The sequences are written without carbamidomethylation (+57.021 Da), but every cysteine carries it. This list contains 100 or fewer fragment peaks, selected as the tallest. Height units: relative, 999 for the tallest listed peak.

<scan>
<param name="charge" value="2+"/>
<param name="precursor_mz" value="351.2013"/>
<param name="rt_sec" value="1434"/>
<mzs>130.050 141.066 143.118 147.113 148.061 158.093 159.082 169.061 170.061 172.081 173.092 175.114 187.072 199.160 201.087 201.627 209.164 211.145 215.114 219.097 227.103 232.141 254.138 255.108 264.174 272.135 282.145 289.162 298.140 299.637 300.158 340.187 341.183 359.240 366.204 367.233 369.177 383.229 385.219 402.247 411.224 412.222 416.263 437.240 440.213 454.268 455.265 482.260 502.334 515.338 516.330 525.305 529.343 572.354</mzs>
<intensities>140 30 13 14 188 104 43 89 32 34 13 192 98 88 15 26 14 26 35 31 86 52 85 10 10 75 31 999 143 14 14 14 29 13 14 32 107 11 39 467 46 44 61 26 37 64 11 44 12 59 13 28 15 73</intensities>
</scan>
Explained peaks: [(158.093, "y1-NH3"), (169.061, "b2-H2O"), (187.072, "b2"), (201.627, "y4++"), (215.114, "y2-NH3"), (232.141, "y2"), (272.135, "y3-NH3"), (282.145, "b3-H2O"), (289.162, "y3"), (300.158, "b3"), (385.219, "y4-NH3"), (402.247, "y4"), (572.354, "y6")]
Possible peptides:
* EGLIGGR (0.99)
Mods: none
Chemical formula: C29H52N10O10
Mass error: +1.8 ppm
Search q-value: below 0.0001
Protein's organism: Brucella abortus
Observed mass: 700.388 Da

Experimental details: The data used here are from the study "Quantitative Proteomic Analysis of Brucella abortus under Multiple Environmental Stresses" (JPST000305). This one is from Brucella abortus. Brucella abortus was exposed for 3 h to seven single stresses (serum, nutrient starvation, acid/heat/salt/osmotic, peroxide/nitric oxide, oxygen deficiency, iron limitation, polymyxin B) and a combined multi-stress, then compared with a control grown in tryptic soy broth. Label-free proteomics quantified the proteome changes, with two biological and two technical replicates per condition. Conditions of this sample: strain: 104-M; material: cells. Protein digestion was performed with trypsin. MS/MS acquired on Q Exactive.